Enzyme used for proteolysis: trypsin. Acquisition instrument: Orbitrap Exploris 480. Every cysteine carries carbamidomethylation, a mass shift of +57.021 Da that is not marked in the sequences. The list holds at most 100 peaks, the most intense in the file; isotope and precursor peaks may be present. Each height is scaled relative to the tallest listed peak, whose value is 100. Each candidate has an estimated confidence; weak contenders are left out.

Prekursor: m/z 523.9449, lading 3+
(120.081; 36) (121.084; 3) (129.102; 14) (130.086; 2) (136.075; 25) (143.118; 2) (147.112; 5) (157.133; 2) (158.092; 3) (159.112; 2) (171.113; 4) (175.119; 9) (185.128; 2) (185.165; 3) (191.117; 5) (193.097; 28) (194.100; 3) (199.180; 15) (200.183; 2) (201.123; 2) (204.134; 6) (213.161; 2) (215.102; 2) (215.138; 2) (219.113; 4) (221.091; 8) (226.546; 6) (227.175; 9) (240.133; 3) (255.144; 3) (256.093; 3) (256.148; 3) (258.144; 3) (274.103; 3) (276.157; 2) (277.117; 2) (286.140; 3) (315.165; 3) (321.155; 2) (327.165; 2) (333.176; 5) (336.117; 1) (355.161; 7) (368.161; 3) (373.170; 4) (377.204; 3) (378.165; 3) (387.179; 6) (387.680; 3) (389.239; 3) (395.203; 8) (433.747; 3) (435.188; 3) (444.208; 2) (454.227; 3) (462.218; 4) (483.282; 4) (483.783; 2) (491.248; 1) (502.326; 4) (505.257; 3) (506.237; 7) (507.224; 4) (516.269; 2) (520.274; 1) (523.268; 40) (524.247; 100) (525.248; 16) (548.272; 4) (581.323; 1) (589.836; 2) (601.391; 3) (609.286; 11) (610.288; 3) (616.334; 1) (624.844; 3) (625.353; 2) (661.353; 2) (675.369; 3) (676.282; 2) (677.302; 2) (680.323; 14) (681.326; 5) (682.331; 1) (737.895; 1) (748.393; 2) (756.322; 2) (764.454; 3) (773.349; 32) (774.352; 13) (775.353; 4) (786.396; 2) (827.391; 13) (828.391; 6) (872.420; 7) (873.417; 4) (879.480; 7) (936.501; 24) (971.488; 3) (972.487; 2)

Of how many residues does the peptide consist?
It contains 14 residues.

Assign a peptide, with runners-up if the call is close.
ILVDGTVVPCGHFR
Match confidence: 0.99

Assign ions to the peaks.
120.081 [immonium F] | 773.349 [y6+] | 199.180 [a2+] | 774.352 [y6+ M+1] | 227.175 [b2+] | 175.119 [y1+] | 872.420 [y7+] | 387.179 [y6++] | 775.353 [y6+ M+2] | 373.170 [internal VDGT] | 873.417 [y7+ M+1] | 158.092 [y1-NH3+] | 274.103 [internal DGT] | 240.133 [internal GTV-H2O] | 256.093 [internal DGT-H2O] | 258.144 [internal GTV] | 387.680 [y6++ M+1] | 121.084 [immonium F M+1] | 971.488 [y8+] | 516.269 [y4+] | 756.322 [y6-NH3+] | 200.183 [a2+ M+1] | 972.487 [y8+ M+1] | 581.323 [b6-H2O+]

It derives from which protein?
Fe-S oxidoreductase (Ferpe_1198, H9UCP3), residues 236 to 249.

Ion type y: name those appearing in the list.
y1, y4, y6, y7 and y8.

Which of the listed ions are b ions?
b2.

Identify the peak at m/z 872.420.
That peak, m/z 872.420, is y7+: the last 7 residues (VPCGHFR), charge 1+.